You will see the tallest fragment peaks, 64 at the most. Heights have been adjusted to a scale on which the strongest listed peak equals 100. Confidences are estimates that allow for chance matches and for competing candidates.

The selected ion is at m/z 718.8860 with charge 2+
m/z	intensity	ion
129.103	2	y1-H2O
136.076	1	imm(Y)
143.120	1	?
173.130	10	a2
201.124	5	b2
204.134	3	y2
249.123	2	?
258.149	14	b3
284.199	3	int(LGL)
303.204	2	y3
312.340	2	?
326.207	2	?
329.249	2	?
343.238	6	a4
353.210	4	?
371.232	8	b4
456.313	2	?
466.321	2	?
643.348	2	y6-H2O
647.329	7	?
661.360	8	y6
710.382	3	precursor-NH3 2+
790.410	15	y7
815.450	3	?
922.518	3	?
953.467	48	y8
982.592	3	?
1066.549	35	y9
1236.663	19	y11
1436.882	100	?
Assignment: SLGLLYETQEVGK (0.99)
Modifications: none
Elemental formula: C64H105N15O22
Precursor error: +1.1 ppm
Share of listed intensity explained: 58%
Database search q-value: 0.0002
Protein: LD03592p (Snap29, Q9W1I8)
Protein positions: 88-100
Species: Drosophila melanogaster
Neutral mass: 1435.757 Da
Stretches of unproven order: S1-L2, T8-E10, G12-K13

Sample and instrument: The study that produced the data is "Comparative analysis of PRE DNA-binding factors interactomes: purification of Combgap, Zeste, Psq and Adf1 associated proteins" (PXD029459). This one is from Drosophila melanogaster. Digest: trypsin. The peptides were measured on Orbitrap Fusion Lumos.